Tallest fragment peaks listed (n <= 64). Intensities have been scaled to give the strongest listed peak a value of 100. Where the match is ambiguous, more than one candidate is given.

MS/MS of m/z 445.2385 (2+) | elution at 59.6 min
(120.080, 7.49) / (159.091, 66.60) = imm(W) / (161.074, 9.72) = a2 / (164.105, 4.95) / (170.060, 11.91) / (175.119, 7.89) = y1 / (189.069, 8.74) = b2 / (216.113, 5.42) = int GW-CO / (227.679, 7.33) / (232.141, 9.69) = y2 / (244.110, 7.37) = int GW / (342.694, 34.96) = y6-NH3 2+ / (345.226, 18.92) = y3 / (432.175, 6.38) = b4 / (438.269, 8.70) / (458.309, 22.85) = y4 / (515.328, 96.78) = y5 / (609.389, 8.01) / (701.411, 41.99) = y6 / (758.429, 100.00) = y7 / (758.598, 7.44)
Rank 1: MGWGLLGR
Confidence: 0.99
Elemental formula: C40H64N12O9S
Precursor error: -1.7 ppm
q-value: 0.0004
Protein: Neutrophil elastase (ELANE, P08246)
Position in protein: 154-161
Taxon: Homo sapiens
Precursor neutral mass: 888.462 Da
Cleavage: one end was not made by the enzyme
Residues the ladder does not order: none

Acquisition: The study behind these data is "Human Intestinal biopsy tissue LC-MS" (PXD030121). Sampled organism(s): Homo sapiens. The sample: material: colon biopsy tissue; clinical group: severe ulcerative colitis; treatment: none (no infliximab history). Peptides were produced with trypsin as the protease. Instrument and fragmentation method: Orbitrap Exploris 480, HCD.